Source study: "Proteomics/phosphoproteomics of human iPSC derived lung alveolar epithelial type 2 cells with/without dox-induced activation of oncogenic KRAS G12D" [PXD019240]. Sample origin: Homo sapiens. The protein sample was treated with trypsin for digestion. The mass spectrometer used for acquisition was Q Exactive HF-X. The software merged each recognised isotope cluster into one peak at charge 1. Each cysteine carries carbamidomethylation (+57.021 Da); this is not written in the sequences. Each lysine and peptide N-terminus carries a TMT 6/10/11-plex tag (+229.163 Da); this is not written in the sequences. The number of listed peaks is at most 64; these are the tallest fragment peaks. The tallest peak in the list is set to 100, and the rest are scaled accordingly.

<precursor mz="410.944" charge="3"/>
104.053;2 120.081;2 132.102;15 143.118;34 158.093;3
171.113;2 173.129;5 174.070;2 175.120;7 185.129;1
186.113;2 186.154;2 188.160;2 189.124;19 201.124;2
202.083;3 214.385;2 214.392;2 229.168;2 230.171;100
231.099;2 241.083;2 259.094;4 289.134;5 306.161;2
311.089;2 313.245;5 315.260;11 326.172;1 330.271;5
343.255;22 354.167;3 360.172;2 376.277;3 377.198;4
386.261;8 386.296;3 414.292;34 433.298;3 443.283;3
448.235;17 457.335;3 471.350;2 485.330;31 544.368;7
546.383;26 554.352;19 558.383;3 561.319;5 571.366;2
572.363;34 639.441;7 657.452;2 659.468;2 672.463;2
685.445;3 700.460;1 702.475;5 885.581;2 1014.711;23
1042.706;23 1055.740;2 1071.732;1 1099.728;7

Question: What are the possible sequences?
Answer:
1. IAASLKGI: firm, 99%

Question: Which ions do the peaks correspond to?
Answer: 132.102: y1, 171.113: y2-H2O, 173.129: int SL-CO, 189.124: y2, 201.124: int SL, 230.171: tag ion, 315.260: a1, 343.255: b1, 386.296: a2, 414.292: b2, 457.335: a3, 471.350: int LK, 485.330: b3, 544.368: a4, 546.383: y3, 554.352: b4-H2O, 558.383: int SLK, 572.363: b4, 657.452: a5, 659.468: y4, 685.445: b5, 1014.711: a6, 1042.706: b6, 1071.732: a7, 1099.728: b7

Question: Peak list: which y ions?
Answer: y1, y2, y3 and y4.